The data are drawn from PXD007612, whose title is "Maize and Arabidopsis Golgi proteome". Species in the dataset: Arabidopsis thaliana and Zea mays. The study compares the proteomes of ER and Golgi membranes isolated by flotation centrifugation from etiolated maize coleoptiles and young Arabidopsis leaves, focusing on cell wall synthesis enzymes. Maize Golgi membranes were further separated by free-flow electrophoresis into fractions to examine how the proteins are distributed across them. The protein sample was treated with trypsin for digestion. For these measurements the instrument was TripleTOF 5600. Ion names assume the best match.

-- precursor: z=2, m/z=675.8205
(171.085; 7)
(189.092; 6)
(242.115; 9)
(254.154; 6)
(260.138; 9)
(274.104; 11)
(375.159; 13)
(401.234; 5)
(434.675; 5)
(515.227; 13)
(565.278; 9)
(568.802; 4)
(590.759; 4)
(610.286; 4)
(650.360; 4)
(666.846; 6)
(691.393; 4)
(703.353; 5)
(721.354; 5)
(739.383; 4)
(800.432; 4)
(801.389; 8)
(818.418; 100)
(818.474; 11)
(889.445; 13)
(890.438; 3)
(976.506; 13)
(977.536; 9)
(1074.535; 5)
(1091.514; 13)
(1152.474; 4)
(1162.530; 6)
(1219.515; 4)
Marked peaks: 818.418: y7 | 889.445: y8 | 976.506: y9 | 515.227: b6-18 | 1091.514: y10 | 375.159: b4 | 274.104: int(SAD) | 565.278: y4 | 242.115: b3-18 | 801.389: y7-17 | 254.154: int(PGV) | 1162.530: y11 | 189.092: b2 | 703.353: y6-18 | 721.354: y6 | 800.432: y7-18 | 890.438: y8 iso1
Sequence: TSADSAPGVNFER
Confidence: near certain
Runners-up: nothing close
Cleavages seen: 7 of 12
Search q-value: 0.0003
Stretches of unproven order: T1-S2, G8-V9, N10-R13